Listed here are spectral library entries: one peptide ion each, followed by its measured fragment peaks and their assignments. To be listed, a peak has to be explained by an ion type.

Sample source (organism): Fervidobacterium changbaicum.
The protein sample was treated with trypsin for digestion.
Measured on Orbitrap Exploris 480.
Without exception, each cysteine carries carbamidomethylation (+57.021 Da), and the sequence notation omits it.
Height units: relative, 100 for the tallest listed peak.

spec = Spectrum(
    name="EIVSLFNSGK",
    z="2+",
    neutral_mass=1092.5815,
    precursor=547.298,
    moz=np.array([120.081, 129.102, 130.086, 147.112, 173.128, 183.113, 187.107, 201.123, 215.139, 243.134, 291.168, 405.210, 552.278, 665.354, 752.391, 851.458]),
    abundance=np.array([82, 58, 8, 15, 17, 11, 12, 17, 100, 29, 18, 23, 32, 15, 78, 37]),
    label=["imm(F)", "y1-H2O", "y1-NH3", "y1", "int(SL-CO)", "int(SL-H2O)", "y2-NH3", "int(SL)", "a2", "b2", "y3", "y4", "y5", "y6", "y7", "y8"]
)
Match confidence: 99%